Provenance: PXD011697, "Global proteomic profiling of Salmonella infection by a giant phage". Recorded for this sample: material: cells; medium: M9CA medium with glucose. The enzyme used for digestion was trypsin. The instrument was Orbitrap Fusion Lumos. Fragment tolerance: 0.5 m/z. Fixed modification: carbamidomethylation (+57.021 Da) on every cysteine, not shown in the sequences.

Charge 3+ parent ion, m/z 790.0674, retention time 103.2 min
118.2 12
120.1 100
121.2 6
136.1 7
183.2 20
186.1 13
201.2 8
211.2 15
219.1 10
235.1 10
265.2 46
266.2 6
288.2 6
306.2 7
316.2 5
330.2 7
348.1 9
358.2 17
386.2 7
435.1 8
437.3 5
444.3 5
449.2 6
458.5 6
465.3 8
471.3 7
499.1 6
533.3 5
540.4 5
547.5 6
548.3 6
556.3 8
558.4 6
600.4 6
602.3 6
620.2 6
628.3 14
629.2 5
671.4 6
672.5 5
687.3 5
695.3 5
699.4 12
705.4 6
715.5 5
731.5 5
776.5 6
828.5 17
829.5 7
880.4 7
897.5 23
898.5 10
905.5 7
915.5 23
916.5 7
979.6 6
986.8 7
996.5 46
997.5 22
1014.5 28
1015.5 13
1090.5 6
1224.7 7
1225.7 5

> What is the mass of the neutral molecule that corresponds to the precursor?
Applying (m/z − 1.00728) × 3 yields 2367.180 Da.

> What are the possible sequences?
1. LLTHYAESVPIFLSM[+15.9949]AEGQFV	99%

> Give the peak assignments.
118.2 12 y1
120.1 100 imm(F)
121.2 6 n/a
136.1 7 imm(Y)
183.2 20 n/a
186.1 13 n/a
201.2 8 n/a
211.2 15 n/a
219.1 10 n/a
235.1 10 n/a
265.2 46 y2
266.2 6 n/a
288.2 6 n/a
306.2 7 n/a
316.2 5 n/a
330.2 7 n/a
348.1 9 n/a
358.2 17 n/a
386.2 7 n/a
435.1 8 n/a
437.3 5 a4
444.3 5 n/a
449.2 6 n/a
458.5 6 n/a
465.3 8 b4
471.3 7 n/a
499.1 6 n/a
533.3 5 n/a
540.4 5 n/a
547.5 6 n/a
548.3 6 n/a
556.3 8 b10^2+
558.4 6 n/a
600.4 6 a5
602.3 6 n/a
620.2 6 n/a
628.3 14 b5
629.2 5 b5 isotope
671.4 6 a6
672.5 5 n/a
687.3 5 n/a
695.3 5 n/a
699.4 12 b6
705.4 6 n/a
715.5 5 n/a
731.5 5 n/a
776.5 6 n/a
828.5 17 b7
829.5 7 b7 isotope
880.4 7 n/a
897.5 23 b8-H2O
898.5 10 b8-H2O isotope
905.5 7 n/a
915.5 23 b8
916.5 7 b8 isotope
979.6 6 n/a
986.8 7 n/a
996.5 46 b9-H2O
997.5 22 y9
1014.5 28 b9
1015.5 13 b9 isotope
1090.5 6 n/a
1224.7 7 b11
1225.7 5 b11 isotope